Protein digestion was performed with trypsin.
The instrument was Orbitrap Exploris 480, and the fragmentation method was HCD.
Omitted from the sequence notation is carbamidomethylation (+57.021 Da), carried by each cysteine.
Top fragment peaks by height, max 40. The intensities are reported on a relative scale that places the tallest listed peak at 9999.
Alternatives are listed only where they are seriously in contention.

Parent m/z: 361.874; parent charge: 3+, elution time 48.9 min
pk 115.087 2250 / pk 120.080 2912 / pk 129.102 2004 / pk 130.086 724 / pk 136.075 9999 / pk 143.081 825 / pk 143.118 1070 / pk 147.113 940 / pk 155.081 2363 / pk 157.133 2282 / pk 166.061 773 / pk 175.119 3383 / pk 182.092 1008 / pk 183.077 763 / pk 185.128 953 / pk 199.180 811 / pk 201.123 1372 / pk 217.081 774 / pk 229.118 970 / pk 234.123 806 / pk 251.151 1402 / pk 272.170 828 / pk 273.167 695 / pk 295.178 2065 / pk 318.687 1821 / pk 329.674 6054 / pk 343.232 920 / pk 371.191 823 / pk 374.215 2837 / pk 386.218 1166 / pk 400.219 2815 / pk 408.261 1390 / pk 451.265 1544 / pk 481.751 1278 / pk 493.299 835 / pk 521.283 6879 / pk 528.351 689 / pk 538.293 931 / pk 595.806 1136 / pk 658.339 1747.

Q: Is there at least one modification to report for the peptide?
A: No.

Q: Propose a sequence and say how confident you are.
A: QALLHFAQR
Confidence in the match: 0.99

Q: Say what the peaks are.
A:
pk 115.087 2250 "unknown" / pk 120.080 2912 "Imm-F" / pk 129.102 2004 "unknown" / pk 130.086 724 "unknown" / pk 136.075 9999 "unknown" / pk 143.081 825 "unknown" / pk 143.118 1070 "unknown" / pk 147.113 940 "unknown" / pk 155.081 2363 "unknown" / pk 157.133 2282 "AL-CO internal" / pk 166.061 773 "unknown" / pk 175.119 3383 "y1" / pk 182.092 1008 "b2-H2O" / pk 183.077 763 "b2-NH3" / pk 185.128 953 "AL internal" / pk 199.180 811 "unknown" / pk 201.123 1372 "unknown" / pk 217.081 774 "unknown" / pk 229.118 970 "unknown" / pk 234.123 806 "unknown" / pk 251.151 1402 "LH internal" / pk 272.170 828 "unknown" / pk 273.167 695 "b5-H2O^2" / pk 295.178 2065 "b3-H2O" / pk 318.687 1821 "unknown" / pk 329.674 6054 "y5^2" / pk 343.232 920 "unknown" / pk 371.191 823 "unknown" / pk 374.215 2837 "y3" / pk 386.218 1166 "y6^2" / pk 400.219 2815 "unknown" / pk 408.261 1390 "b4-H2O" / pk 451.265 1544 "unknown" / pk 481.751 1278 "unknown" / pk 493.299 835 "unknown" / pk 521.283 6879 "y4" / pk 528.351 689 "unknown" / pk 538.293 931 "unknown" / pk 595.806 1136 "unknown" / pk 658.339 1747 "y5".

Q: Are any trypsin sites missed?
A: No missed sites.

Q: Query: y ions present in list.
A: y1, y3, y4, y5 and y6.

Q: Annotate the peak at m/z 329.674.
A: m/z 329.674 = y5^2; the last 5 residues (HFAQR), charge 2+.

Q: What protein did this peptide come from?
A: DNA ligase (ligA, Q1LNG5), residues 486 to 494.